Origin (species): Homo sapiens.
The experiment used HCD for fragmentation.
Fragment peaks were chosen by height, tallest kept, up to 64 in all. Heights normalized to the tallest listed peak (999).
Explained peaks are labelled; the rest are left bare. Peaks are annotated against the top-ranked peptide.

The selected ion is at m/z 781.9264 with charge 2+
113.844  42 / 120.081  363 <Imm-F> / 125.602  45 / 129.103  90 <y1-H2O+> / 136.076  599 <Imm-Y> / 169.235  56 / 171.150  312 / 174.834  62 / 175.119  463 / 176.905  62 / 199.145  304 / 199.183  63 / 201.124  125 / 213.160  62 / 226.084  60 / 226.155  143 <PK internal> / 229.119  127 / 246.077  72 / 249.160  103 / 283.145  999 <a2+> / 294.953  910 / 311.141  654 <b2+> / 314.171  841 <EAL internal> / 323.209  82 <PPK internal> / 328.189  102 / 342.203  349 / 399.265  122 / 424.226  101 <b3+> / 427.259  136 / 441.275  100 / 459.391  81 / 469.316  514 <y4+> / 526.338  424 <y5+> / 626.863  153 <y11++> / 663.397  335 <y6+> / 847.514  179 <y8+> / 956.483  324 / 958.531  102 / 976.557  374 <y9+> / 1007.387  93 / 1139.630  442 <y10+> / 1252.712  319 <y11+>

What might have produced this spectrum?
#1 YFLYEALHGPPKK: 99%

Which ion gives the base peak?
Ion: a2+. m/z: 283.145. Corresponds to the first 2 residues (YF), charge 1+, minus CO.

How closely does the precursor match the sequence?
The calculated value is m/z 781.9219, and the resulting error is +5.7 ppm.

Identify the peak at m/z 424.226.
mz=424.226; ion=b3+; description=the first 3 residues (YFL), charge 1+